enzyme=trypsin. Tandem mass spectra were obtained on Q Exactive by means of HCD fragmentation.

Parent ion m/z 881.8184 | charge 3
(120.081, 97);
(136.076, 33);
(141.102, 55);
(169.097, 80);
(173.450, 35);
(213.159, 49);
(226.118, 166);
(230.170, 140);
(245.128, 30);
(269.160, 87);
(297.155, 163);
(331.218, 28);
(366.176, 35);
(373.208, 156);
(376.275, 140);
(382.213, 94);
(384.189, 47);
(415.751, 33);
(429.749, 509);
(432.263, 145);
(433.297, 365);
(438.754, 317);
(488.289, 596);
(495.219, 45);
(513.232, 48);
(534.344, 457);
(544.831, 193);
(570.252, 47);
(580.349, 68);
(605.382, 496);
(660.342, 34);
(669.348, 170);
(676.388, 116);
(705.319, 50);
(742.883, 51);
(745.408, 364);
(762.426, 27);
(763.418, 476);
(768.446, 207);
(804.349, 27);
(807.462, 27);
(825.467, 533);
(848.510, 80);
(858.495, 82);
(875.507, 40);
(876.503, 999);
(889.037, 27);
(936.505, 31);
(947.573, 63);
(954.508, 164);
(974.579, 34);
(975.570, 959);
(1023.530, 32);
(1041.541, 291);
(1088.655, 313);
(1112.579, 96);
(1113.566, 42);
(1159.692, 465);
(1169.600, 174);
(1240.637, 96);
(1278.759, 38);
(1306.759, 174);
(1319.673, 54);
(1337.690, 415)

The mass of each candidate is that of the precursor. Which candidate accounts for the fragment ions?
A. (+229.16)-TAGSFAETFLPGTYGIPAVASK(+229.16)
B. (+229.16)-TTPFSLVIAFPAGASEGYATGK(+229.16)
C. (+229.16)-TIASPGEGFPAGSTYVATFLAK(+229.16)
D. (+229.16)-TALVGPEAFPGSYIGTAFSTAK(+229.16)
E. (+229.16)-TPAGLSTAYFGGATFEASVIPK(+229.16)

B: (+229.16)-TTPFSLVIAFPAGASEGYATGK(+229.16).

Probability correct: 99%
Fragment annotation: 120.08: imm F, 136.08: imm Y, 141.10: int(PA-CO), 169.10: int(PA), 213.16: int(LV), 226.12: int(PAG), 230.17: whole tag, 245.13: int(PF), 297.16: int(PAGA), 331.22: b1, 376.28: y1, 384.19: int(PAGAS), 432.26: b2, 433.30: y2, 513.23: int(PAGASE), 534.34: y3, 605.38: y4, 660.34: y12-H2O++, 669.35: y12++, 676.39: b4, 742.88: y13++, 745.41: b5-H2O, 763.42: b5, 768.45: y5, 807.46: y6-H2O, 825.47: y6, 848.51: a6, 858.50: b6-H2O, 876.50: b6, 936.51: y7-H2O, 947.57: a7, 954.51: y7, 975.57: b7, 1023.53: y8-H2O, 1041.54: y8, 1088.66: b8, 1112.58: y9, 1159.69: b9, 1169.60: y10, 1240.64: y11, 1278.76: a10, 1306.76: b10, 1319.67: y12-H2O, 1337.69: y12